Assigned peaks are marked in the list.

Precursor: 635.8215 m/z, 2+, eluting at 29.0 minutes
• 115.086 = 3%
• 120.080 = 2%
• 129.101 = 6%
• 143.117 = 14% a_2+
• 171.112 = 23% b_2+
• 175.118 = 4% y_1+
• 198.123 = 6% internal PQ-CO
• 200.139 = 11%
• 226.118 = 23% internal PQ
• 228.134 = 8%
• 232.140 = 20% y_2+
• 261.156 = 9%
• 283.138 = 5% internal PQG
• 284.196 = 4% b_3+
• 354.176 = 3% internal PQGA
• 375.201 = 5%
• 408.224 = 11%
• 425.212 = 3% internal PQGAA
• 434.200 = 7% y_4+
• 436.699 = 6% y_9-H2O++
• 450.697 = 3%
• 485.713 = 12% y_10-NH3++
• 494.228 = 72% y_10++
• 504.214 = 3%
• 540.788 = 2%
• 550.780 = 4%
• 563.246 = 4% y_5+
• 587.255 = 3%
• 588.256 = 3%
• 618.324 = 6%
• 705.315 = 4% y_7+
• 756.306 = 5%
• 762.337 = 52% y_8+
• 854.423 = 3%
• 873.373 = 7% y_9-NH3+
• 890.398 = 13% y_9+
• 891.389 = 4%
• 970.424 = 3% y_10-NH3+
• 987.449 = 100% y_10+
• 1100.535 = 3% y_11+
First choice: AVIPQGAAESDGR (99%)
Modified residues: none | Calculated monoisotopic mass: 1269.6313 Da | Precursor mass error: -2.3 ppm | Share of listed intensity explained: 81% | Backbone bonds with an ion: 9 of 12 | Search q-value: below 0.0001 | Species: Homo sapiens

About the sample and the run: The sample analysed here came from Homo sapiens. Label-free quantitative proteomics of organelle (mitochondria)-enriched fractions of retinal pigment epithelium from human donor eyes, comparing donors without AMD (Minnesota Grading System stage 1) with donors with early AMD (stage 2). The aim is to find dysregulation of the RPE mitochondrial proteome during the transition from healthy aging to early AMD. Conditions of this sample: material: retinal pigment epithelium, organelle-enriched fraction; clinical group: no AMD (Minnesota Grading System stage 1). Enzyme used for proteolysis: trypsin. The instrument in this experiment was Orbitrap Fusion Lumos.